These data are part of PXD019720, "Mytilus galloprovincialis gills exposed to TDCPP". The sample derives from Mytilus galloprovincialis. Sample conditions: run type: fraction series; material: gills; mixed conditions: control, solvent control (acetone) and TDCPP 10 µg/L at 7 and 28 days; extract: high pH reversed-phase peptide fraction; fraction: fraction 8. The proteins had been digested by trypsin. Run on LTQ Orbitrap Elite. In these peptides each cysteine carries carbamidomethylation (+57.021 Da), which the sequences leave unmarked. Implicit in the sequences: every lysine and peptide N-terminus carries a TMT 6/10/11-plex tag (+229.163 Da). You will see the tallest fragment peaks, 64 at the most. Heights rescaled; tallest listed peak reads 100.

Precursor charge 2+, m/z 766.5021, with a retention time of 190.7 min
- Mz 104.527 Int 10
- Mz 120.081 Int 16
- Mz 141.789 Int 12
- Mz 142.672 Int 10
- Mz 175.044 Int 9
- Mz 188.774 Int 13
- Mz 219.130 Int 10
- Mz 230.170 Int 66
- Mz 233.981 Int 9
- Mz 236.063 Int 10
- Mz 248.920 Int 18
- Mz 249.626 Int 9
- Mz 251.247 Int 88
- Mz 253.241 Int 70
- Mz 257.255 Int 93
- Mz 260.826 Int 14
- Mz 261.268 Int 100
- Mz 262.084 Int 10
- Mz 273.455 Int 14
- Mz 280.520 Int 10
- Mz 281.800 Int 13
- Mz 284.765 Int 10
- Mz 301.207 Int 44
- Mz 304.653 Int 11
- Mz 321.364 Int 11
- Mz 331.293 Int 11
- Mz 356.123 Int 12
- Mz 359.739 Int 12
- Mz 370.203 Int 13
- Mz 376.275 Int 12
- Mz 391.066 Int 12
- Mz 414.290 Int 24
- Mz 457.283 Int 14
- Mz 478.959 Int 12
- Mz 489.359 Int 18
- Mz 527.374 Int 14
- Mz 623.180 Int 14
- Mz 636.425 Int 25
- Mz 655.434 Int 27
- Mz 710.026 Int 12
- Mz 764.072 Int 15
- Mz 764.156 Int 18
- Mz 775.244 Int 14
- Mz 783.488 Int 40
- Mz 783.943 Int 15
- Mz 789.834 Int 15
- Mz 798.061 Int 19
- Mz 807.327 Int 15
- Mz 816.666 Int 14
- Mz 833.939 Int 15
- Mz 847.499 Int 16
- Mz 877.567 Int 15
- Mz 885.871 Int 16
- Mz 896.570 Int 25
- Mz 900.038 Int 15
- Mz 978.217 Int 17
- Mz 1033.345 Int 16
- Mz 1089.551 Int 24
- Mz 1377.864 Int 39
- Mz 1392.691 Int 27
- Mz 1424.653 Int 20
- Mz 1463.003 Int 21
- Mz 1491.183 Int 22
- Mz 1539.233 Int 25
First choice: ALLQQLFLK, 99%
Modifications: only the fixed ones
Elemental formula: C68[13C]8H128N14[15N]2O16
Precursor mass error: -0.4 ppm
Share of listed intensity explained: 24%
Bonds covered: 8 of 8
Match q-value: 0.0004
Protein: Protein BCCIP homolog (MGAL_10B076697, A0A8B6EEX1)
Precursor neutral mass: 1530.990 Da
Order not fixed by the main ion series: none
Explained peaks: 376.275 = y1 | 489.359 = y2 | 636.425 = y3 | 877.567 = y5 | 301.207 = b1 | 414.290 = b2 | 527.374 = b3 | 655.434 = b4 | 783.488 = b5 | 896.570 = b6 | 120.081 = F immonium | 230.170 = cleaved tag